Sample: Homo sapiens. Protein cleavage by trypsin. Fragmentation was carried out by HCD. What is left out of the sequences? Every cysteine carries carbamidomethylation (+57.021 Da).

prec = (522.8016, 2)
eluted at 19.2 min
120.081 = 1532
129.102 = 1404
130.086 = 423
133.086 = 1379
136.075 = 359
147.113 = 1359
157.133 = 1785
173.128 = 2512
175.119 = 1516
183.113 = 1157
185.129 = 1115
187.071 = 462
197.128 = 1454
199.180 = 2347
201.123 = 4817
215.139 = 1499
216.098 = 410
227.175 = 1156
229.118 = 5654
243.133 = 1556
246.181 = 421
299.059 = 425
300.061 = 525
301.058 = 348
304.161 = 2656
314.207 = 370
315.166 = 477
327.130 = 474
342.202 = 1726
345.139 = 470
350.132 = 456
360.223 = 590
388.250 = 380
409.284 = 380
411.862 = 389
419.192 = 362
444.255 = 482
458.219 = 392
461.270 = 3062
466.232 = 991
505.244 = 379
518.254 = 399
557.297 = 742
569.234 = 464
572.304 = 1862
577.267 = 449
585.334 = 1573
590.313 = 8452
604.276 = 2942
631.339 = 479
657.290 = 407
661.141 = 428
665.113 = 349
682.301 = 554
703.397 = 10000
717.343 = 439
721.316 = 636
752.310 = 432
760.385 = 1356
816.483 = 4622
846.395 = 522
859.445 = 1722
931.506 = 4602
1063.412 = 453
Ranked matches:
1. LDIIETNVK [0.99]
Matched intensity: 62%; Bonds covered: 8 of 8; Protein: Elongator complex protein 1 (ELP1, O95163); Position in protein: 1102-1110; Protein's organism: Homo sapiens; Observed mass: 1043.589 Da; Residues the ladder does not order: none
Identified fragments: y6 703.40 | y5 590.31 | b2 229.12 | a2 201.12 | y7 816.48 | y8 931.51 | y4 461.27 | int(II-CO) 199.18 | y5-H2O 572.30 | b3 342.20 | int(IE) 243.13 | int(IE-CO) 215.14 | y1-H2O 129.10 | y1 147.11 | int(II) 227.18 | y3 360.22 | int(TNV) 315.17 | int(ETN-H2O) 327.13 | int(ETN) 345.14 | y1-NH3 130.09 | y2 246.18 | int(TN) 216.10 | a3 314.21